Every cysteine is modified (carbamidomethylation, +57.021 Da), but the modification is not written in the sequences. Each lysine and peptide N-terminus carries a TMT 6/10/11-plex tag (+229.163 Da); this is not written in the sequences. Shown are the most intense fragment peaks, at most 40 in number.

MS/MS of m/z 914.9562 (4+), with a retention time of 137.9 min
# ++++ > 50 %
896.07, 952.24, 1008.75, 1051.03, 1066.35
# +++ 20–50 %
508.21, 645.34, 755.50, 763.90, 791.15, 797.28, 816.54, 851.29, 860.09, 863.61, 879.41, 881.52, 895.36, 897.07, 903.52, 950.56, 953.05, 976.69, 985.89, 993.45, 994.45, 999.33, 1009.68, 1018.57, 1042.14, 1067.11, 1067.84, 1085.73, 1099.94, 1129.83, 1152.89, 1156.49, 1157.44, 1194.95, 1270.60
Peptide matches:
#1 SMLRPEVGTTSQDSALLDQELYNSFHFWR (99%)
PTMs: only the fixed ones
Molecular formula: C160[13C]4H247N42[15N]O50S
Theoretical neutral mass: 3655.7932 Da
Backbone bonds with an ion: 12 of 28
Source protein: Serine/threonine-protein phosphatase 4 regulatory subunit 1 (PPP4R1, Q8TF05)
Protein positions: 432-460
Peaks accounted for: y3 (508.21); y4 (645.34); y11^2 (763.90); b13^2 (816.54); b14^2 (860.09); y6 (879.41); b15^2 (895.36); b16^2 (952.24); y7 (993.45); b17^2 (1008.75); b18^2 (1066.35); y8 (1156.49); y8 iso1 (1157.44); b20^2 (1194.95); y21-H2O^2 (1270.60)

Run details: Organism of origin: Homo sapiens. Protein digestion was performed with trypsin. Acquisition details: instrument Orbitrap Fusion Lumos, fragmentation CID. Low-resolution MS/MS; allow 0.5 m/z on fragment masses.